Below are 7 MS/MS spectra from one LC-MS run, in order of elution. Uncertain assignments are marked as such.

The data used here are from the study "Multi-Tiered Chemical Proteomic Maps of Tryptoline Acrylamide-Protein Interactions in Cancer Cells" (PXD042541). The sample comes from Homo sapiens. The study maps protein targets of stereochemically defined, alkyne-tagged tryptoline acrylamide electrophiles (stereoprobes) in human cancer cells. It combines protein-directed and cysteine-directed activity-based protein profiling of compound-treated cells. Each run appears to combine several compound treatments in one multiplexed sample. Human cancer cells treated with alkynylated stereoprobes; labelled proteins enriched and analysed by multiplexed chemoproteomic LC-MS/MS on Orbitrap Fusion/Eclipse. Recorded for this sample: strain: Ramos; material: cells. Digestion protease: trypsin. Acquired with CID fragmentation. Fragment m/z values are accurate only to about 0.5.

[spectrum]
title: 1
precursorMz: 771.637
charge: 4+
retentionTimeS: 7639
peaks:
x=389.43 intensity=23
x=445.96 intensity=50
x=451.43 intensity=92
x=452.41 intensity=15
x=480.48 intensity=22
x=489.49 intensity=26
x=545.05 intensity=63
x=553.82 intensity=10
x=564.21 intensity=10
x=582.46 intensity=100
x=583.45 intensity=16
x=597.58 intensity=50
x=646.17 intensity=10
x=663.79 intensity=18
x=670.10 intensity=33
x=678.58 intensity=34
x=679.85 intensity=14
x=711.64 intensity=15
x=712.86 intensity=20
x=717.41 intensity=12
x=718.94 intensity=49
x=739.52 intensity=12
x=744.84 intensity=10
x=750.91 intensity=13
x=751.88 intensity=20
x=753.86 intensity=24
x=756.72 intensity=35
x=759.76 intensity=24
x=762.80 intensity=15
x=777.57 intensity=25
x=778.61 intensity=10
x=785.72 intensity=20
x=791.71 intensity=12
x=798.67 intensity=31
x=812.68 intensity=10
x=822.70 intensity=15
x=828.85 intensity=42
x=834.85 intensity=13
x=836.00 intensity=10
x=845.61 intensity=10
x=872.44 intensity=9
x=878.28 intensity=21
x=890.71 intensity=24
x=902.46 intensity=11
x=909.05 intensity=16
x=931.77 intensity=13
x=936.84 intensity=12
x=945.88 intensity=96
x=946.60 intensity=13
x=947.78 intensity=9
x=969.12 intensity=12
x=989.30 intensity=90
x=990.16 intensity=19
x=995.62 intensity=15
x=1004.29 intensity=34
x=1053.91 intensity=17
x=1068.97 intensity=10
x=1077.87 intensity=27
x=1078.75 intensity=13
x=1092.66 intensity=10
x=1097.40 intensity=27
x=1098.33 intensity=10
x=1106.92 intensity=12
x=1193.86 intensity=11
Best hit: [+304.2071]-ASSQVLSESPSQDSLDAFMSEMK[+304.2071] at M+1 (strong, 85%); alternatively [+304.2071]-ASSQVLSESPSQ[+0.9840]DSLDAFMSEMK[+304.2071] (very weak, 5%)
The 1 Da shift has two readings: isotope or deamidation.
PTMs: a TMTpro tag on the N-terminus and a TMTpro tag on K23; From protein: Kanadaptin (SLC4A1AP, Q9BWU0); Location: 468-490; Measured neutral mass: 3082.519 Da (M+1 peak)
Annotated peaks, assuming the first: 451.43 -> y1 | 452.41 -> y1 13C | 582.46 -> y2 | 583.45 -> y2 13C | 597.58 -> b9++ | 678.58 -> b4 | 711.64 -> y3 | 777.57 -> b5 | 778.61 -> b5 13C | 798.67 -> y4 | 890.71 -> b6 | 945.88 -> y14++ | 989.30 -> y15++ | 1004.29 -> b17++ | 1053.91 -> y16++ | 1077.87 -> b18++ | 1097.40 -> y17++ | 1193.86 -> b9

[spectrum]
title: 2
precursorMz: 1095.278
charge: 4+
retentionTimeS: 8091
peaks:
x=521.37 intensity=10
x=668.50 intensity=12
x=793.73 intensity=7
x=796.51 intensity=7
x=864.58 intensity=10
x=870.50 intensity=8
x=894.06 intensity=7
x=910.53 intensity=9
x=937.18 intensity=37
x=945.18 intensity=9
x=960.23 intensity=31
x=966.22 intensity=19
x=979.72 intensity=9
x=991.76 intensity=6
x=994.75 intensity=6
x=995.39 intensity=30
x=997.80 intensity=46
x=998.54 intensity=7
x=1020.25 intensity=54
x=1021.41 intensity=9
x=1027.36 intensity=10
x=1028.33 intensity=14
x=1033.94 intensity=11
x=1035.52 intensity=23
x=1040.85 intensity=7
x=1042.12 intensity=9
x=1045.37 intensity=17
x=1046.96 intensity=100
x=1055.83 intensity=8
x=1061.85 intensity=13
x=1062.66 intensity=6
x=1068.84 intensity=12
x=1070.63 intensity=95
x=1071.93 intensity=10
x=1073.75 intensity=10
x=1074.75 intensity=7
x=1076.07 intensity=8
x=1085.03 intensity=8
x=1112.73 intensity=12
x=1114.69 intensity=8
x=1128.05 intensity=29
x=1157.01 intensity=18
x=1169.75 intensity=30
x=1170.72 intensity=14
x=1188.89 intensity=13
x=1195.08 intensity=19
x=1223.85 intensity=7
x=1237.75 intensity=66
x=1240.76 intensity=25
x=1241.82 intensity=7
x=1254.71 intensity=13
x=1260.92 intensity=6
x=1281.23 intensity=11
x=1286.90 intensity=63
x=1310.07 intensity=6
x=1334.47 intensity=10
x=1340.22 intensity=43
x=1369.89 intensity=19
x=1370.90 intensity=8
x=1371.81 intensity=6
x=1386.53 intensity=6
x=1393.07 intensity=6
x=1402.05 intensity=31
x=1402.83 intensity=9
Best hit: [+304.2071]-NSISVLDYPHC[+57.0215]VVHELPELTAESLEAGDSNQFC[+57.0215]WR at M+1 (weak, 55%); alternatively [+304.2071]-N[+0.9840]SISVLDYPHC[+57.0215]VVHELPELTAESLEAGDSNQFC[+57.0215]WR (weak, 40%)
The 1 Da shift has two readings: isotope or deamidation.
From protein: Striatin-interacting protein 1 (STRIP1, Q5VSL9); Location: 629-663; Measured neutral mass: 4377.083 Da (M+1 peak)
Annotated peaks, assuming the first: 521.37 -> y3 | 668.50 -> y4 | 796.51 -> y5 | 910.53 -> y6 | 937.18 -> b22+++ | 966.22 -> b23+++ | 979.72 -> y7-H2O | 997.80 -> y7 | 1028.33 -> b15++ | 1033.94 -> b7 | 1046.96 -> b25+++ | 1070.63 -> b26+++ | 1085.03 -> b16++ | 1112.73 -> y8 | 1128.05 -> b28+++ | 1157.01 -> b29+++ | 1169.75 -> y9 | 1170.72 -> y9 13C | 1195.08 -> b30+++ | 1223.85 -> y10-NH3 | 1237.75 -> b31+++ | 1240.76 -> y10 | 1241.82 -> y10 13C | 1369.89 -> y11 | 1370.90 -> y11 13C | 1402.05 -> b34+++

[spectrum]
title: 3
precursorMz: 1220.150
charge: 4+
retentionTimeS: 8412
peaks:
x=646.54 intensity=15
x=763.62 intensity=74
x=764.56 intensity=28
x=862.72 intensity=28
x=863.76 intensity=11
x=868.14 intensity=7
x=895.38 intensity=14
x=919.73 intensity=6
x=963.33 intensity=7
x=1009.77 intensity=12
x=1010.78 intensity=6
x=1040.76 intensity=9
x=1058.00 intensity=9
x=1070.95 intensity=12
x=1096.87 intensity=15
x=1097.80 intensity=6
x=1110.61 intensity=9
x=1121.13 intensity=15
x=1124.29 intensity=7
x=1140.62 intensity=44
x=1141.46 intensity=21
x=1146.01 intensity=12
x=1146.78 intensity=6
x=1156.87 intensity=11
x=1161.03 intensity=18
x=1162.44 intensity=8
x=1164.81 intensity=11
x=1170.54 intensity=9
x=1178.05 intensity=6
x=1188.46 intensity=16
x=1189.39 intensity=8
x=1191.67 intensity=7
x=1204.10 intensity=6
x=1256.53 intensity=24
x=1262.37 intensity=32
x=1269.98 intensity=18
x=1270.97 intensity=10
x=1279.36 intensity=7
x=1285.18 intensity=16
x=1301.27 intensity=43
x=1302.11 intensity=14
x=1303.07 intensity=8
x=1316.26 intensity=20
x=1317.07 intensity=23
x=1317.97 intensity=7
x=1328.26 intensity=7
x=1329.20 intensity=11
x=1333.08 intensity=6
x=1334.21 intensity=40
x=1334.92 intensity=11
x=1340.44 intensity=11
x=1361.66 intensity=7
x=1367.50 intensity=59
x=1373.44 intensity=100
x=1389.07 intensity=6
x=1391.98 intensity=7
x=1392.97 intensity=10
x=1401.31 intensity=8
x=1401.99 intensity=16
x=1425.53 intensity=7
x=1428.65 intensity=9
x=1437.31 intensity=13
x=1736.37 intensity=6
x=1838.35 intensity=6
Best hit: no peptide assigned
Measured neutral mass: 4876.571 Da

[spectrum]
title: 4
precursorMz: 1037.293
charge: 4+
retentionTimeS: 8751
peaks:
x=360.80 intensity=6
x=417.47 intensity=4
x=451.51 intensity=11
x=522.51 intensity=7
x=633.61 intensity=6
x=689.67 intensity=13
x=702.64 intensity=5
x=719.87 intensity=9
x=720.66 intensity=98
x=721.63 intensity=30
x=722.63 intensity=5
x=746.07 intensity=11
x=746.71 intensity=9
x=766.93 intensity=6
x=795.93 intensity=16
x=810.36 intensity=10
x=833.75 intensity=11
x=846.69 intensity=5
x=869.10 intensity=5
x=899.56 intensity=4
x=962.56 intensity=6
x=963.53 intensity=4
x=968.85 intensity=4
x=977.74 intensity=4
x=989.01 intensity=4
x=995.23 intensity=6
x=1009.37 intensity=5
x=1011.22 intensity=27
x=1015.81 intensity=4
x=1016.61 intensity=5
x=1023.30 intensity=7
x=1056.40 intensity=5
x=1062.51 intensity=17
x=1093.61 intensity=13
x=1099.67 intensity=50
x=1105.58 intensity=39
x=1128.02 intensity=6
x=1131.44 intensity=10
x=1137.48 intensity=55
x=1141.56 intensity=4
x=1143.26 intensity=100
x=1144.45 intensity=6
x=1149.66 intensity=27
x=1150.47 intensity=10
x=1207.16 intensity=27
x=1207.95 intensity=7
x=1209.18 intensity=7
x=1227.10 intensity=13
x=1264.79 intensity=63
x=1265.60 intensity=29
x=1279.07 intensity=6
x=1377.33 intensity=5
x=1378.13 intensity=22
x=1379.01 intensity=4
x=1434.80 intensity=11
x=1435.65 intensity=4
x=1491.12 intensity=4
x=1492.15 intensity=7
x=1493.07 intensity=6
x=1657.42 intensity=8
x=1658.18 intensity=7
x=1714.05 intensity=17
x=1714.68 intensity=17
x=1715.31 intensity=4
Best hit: none found
Measured neutral mass: 4145.143 Da

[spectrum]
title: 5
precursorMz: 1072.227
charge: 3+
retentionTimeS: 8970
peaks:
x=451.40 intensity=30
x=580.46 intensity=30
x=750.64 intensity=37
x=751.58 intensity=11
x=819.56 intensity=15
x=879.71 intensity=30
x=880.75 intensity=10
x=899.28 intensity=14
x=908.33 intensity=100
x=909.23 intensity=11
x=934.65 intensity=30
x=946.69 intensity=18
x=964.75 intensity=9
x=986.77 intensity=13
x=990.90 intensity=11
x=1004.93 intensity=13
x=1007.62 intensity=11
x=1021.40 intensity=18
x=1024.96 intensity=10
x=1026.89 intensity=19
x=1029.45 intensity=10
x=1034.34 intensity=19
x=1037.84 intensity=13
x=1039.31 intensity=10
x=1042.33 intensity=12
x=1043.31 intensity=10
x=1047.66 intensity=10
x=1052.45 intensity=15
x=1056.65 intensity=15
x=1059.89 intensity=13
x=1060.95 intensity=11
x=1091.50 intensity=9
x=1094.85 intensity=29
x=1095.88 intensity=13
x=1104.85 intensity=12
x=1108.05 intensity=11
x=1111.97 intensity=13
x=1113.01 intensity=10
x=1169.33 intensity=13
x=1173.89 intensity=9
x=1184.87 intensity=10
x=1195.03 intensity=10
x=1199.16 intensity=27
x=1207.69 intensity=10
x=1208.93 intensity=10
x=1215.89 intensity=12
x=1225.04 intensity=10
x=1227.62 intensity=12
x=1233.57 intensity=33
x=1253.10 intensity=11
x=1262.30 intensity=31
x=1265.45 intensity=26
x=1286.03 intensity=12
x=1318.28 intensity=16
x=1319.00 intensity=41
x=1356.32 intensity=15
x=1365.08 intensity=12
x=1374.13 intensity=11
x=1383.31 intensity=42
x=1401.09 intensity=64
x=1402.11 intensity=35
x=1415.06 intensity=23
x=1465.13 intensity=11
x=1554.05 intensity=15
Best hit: DGIEPGHIPGTVNIPFTDFLSQEGLEK[+304.2071] (strong, 90%)
PTMs: a TMTpro tag on K27; From protein: 3-mercaptopyruvate sulfurtransferase (MPST, P25325); Location: 198-224; Measured neutral mass: 3213.659 Da
Annotated peaks: 451.40 -> y1 | 580.46 -> y2 | 750.64 -> y4 | 751.58 -> y4 13C | 819.56 -> b8 | 879.71 -> y5 | 880.75 -> y5 13C | 908.33 -> y13++ | 934.65 -> y23+++ | 964.75 -> y14++ | 1004.93 -> b19++ | 1007.62 -> y6 | 1034.34 -> y26+++ | 1056.65 -> b11-H2O | 1094.85 -> y7 | 1095.88 -> y7 13C | 1104.85 -> b21++ | 1173.89 -> b12 | 1207.69 -> y8 | 1233.57 -> b23++ | 1318.28 -> b25++ | 1401.09 -> y23++ | 1554.05 -> y11-NH3

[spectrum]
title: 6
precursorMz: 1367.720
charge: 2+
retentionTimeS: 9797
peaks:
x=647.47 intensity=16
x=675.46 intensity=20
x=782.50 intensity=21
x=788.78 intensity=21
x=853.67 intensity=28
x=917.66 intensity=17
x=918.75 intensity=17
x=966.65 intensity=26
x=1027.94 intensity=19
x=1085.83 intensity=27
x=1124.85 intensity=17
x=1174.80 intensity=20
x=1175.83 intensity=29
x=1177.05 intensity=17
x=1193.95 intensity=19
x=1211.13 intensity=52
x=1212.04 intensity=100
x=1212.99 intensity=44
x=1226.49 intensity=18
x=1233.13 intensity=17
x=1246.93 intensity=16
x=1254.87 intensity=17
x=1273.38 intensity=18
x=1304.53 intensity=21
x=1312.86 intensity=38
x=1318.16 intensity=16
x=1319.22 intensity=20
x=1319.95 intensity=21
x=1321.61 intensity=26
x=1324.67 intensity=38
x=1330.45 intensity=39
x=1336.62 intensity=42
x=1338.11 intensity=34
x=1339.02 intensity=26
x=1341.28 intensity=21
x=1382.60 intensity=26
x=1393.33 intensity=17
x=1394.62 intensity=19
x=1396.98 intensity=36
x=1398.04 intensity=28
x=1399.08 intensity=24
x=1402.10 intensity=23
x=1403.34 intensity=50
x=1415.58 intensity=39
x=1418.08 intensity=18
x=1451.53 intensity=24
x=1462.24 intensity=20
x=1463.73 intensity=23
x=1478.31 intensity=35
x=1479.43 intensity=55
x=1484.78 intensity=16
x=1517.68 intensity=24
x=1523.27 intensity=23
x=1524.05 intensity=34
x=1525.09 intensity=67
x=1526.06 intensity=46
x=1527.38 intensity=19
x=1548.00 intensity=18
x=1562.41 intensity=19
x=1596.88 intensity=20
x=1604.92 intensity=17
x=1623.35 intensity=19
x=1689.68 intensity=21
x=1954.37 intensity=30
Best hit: [+304.2071]-LQELEQEYGEPFLAAMEK[+304.2071] at M+1 (very strong, 99%)
PTMs: a TMTpro tag on the N-terminus and a TMTpro tag on K18; From protein: TERF1-interacting nuclear factor 2 (TINF2, Q9BSI4); Location: 132-149; Measured neutral mass: 2733.425 Da (M+1 peak)
Annotated peaks: 647.47 -> a3 | 675.46 -> b3 | 782.50 -> y4 | 788.78 -> b4 | 853.67 -> y5 | 917.66 -> b5 | 966.65 -> y6 | 1027.94 -> b6-H2O | 1174.80 -> b7 | 1193.95 -> y8-NH3 | 1211.13 -> y8 | 1319.95 -> b8-H2O | 1338.11 -> b8 | 1339.02 -> b8 13C | 1396.98 -> y10 | 1398.04 -> y10 13C | 1524.05 -> b10

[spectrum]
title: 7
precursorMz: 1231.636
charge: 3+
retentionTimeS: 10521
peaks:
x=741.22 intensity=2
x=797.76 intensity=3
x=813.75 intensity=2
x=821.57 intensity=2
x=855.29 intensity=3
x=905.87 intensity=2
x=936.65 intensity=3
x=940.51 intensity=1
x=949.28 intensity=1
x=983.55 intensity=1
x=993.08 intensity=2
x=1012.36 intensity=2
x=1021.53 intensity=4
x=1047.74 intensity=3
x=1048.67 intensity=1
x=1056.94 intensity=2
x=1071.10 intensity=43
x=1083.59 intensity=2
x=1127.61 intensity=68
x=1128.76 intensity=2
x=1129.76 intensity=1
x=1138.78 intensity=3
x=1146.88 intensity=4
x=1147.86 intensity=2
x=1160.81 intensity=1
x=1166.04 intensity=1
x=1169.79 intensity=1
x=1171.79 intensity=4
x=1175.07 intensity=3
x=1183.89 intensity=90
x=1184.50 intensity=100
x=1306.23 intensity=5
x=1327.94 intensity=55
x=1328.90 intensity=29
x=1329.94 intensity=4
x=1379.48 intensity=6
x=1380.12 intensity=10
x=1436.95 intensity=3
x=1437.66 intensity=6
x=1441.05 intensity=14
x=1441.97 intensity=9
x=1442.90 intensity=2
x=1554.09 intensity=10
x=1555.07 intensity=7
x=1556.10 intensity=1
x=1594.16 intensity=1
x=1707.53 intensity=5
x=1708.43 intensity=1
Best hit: [+304.2071]-HLEEPLSLQELDTSSGVLLPFFDPDTNIVY (strong, 90%)
PTMs: a TMTpro tag on the N-terminus; From protein: Coronin-1A (CORO1A, P31146); Location: 254-283; Measured neutral mass: 3691.886 Da
Annotated peaks: 797.76 -> b11++ | 821.57 -> y7 | 855.29 -> b12++ | 936.65 -> y8 | 1012.36 -> b16-H2O++ | 1175.07 -> b19-H2O++ | 1183.89 -> b19++ | 1327.94 -> y11 | 1328.90 -> y11 13C | 1379.48 -> b22++ | 1436.95 -> b23++ | 1441.05 -> y12 | 1441.97 -> y12 13C | 1554.09 -> y13 | 1555.07 -> y13 13C